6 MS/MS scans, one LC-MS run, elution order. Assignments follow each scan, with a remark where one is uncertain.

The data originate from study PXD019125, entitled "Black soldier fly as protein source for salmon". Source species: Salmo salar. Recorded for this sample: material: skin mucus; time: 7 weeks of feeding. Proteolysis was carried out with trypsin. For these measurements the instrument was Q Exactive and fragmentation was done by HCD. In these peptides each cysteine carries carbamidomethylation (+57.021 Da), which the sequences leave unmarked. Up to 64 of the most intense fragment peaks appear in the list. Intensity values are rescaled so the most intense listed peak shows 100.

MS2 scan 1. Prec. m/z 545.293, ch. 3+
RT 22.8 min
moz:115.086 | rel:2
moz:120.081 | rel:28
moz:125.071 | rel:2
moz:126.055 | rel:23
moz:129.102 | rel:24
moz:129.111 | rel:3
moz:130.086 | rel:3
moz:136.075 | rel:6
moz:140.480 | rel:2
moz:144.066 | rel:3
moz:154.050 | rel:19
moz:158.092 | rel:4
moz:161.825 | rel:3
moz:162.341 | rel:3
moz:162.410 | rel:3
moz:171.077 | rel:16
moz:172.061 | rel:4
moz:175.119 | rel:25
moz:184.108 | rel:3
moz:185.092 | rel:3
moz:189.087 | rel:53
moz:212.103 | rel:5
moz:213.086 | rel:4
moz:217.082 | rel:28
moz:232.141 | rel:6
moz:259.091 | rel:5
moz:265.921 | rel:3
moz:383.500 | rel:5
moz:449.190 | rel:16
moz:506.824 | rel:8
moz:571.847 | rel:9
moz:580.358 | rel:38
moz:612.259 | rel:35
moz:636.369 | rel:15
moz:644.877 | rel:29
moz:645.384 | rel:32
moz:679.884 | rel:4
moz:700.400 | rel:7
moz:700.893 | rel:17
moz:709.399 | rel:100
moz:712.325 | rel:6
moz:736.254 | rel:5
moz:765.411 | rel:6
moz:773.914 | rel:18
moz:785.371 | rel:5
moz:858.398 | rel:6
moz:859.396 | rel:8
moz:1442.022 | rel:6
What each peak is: [(175.119, "y1 +R"), (506.824, "y8(2+)"), (580.358, "y9(2+) +F"), (644.877, "y10(2+) +E"), (709.399, "y11(2+) +E"), (773.914, "y12(2+) +E"), (217.082, "b2 +SE"), (158.092, "y1-17"), (571.847, "y9-17(2+)"), (636.369, "y10-17(2+)"), (700.400, "y11-18(2+)"), (700.893, "y11-17(2+)"), (765.411, "y12-17(2+)"), (859.396, "b7-18"), (189.087, "a2"), (259.091, "int. EE"), (120.081, "imm(F)"), (645.384, "y10(2+) iso1")]
Sequence: SEEEFVRINNKLR
Certainty: confident, 98%
Explained intensity: 65%
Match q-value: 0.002
Stretches of unproven order: V6-L12

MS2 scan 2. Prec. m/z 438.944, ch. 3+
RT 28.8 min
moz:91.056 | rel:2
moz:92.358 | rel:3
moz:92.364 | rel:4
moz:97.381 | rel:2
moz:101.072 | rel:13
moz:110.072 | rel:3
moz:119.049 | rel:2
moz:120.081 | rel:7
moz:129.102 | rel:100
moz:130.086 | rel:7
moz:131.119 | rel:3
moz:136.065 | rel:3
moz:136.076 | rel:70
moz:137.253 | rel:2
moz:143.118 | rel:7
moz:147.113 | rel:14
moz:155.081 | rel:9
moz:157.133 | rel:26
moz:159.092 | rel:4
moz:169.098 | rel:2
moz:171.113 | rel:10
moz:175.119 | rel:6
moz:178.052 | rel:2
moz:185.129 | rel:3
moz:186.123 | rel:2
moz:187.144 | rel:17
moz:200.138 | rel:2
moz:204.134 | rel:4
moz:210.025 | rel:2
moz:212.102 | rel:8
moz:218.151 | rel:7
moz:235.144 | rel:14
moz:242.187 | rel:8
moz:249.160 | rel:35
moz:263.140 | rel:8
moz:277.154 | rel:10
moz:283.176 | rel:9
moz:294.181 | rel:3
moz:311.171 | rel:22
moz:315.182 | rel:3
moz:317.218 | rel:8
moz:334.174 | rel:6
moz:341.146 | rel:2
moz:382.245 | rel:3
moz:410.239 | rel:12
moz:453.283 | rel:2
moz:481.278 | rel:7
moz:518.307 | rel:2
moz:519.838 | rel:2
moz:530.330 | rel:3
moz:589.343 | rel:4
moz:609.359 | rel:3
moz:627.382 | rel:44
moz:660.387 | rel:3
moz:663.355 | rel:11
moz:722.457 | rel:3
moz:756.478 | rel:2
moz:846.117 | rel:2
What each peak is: [(147.113, "y1 +K"), (218.151, "y2 +A"), (317.218, "y3 +V"), (530.330, "y6 +GGV"), (627.382, "y7 +P"), (519.838, "y11(2+)"), (277.154, "b2 +LY"), (129.102, "y1-18"), (130.086, "y1-17"), (200.138, "y2-18"), (249.160, "a2"), (212.102, "int. PGG"), (283.176, "int. KPG"), (311.171, "int. PGGV"), (334.174, "int. YVA"), (410.239, "int. PGGVV"), (481.278, "int. PGGVVA"), (136.076, "imm(Y)")]
Sequence: LYVALKPGGVVAK
Certainty: fairly confident, 90%
Explained intensity: 64%
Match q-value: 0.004
Stretches of unproven order: L1-Y2, V3-K6, G8-V10

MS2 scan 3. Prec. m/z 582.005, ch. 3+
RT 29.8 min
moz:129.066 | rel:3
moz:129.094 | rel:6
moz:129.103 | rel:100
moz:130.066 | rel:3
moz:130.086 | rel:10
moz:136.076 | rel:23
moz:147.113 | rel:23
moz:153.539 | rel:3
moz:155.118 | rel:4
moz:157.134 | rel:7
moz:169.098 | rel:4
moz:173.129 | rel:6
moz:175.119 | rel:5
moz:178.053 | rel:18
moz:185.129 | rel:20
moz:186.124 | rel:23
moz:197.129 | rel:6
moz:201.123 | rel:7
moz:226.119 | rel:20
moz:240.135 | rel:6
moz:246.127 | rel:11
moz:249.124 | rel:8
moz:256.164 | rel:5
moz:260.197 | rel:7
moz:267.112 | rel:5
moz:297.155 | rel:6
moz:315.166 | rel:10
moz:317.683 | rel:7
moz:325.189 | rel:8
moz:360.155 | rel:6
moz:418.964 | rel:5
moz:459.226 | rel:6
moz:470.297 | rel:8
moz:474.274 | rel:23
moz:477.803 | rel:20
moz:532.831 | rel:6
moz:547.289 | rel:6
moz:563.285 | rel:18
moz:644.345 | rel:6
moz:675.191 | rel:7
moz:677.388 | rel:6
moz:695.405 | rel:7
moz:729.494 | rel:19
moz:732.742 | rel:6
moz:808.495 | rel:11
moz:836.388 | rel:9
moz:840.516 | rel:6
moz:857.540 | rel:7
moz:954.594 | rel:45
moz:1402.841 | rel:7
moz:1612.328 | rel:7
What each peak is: [(147.113, "y1 +K"), (260.197, "y2 +I"), (729.494, "y6"), (857.540, "y7 +Q"), (954.594, "y8 +P"), (477.803, "y8(2+)"), (186.124, "b2 +GK"), (315.166, "b3 +E"), (563.285, "b5 +FT"), (129.103, "y1-18"), (130.086, "y1-17"), (840.516, "y7-17"), (532.831, "y9-18(2+)"), (169.098, "b2-17"), (297.155, "b3-18"), (644.345, "b6-18"), (325.189, "int. VQP"), (470.297, "int. VEKL"), (695.405, "int. PQVEKL")]
Sequence: GKEFTVQPQVEKLIK
Certainty: confident, 99%
Explained intensity: 55%
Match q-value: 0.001
Stretches of unproven order: G1-K2, F4-T5, V6-Q7, V10-L13

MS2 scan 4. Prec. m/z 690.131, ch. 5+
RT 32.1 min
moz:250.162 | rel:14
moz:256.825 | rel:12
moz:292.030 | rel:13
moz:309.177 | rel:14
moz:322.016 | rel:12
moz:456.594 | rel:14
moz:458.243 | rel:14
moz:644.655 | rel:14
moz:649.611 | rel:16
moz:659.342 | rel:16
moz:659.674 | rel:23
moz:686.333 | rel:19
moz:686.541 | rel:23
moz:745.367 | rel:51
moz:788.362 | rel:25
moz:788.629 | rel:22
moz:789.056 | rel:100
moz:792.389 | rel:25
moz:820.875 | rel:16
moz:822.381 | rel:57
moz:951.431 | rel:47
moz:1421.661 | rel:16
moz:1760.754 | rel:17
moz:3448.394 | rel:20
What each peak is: -
Sequence: unassigned

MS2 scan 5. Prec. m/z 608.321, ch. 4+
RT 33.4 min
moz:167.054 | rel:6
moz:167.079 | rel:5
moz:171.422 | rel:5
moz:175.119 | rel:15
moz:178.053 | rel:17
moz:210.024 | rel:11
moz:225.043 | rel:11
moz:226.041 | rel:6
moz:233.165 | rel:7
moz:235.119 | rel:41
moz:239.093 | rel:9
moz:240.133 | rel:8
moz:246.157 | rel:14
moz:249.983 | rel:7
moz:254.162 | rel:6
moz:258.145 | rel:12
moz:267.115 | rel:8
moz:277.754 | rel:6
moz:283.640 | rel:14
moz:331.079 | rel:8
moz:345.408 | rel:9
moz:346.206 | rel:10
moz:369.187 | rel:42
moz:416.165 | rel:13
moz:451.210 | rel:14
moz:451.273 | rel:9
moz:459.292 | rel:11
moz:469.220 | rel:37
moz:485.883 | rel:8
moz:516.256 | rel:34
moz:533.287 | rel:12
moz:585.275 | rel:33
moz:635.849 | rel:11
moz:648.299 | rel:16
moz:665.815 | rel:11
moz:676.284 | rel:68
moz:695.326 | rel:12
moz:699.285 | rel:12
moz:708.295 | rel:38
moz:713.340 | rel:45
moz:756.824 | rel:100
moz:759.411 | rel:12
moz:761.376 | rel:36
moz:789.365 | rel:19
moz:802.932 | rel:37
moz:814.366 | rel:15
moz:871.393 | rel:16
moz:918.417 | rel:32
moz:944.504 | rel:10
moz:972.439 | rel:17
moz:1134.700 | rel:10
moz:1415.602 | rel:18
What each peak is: [(346.206, "y3 +AQK"), (459.292, "y4 +I"), (759.411, "y13(2+)"), (802.932, "y14(2+) +S"), (235.119, "b2 +PH"), (469.220, "b4 +SF"), (283.640, "b5(2+) +P"), (713.340, "b6 +F"), (258.145, "y2-17"), (635.849, "y11-17(2+)"), (451.210, "b4-18"), (695.326, "b6-18")]
Sequence: PHSFPFLSTEQKKELSDIAQK
Certainty: fairly confident, 90%
Explained intensity: 26%
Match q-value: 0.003
Stretches of unproven order: P1-H2, S3-F4, T9-D17, A19-K21

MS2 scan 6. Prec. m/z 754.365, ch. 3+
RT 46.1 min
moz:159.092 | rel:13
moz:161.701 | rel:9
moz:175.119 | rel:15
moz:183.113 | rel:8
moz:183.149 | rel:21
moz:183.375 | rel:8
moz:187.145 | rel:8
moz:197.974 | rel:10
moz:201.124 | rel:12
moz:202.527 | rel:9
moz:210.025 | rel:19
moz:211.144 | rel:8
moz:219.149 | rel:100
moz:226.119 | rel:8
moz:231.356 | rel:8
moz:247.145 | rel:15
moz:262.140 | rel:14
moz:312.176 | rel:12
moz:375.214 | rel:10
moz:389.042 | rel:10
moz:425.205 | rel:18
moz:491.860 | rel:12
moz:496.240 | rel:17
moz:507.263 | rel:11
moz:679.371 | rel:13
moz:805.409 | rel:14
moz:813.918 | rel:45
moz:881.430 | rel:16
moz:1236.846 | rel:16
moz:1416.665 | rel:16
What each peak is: [(262.140, "y2 +DK"), (425.205, "y3 +Y"), (496.240, "y4 +A"), (881.430, "y8"), (1416.665, "y12"), (813.918, "y14(2+) +PI"), (247.145, "b2 +FV"), (805.409, "y14-17(2+)"), (219.149, "a2"), (183.113, "int. SI-18"), (183.149, "int. PI-28"), (201.124, "int. SI"), (211.144, "int. PI")]
Sequence: FVGDTDPIMEKFNASIAYDK
Certainty: fairly confident, 90%
Explained intensity: 62%
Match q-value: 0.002
Stretches of unproven order: F1-V2, G3-D6, P7-I8, M9-F12, N13-I16, D19-K20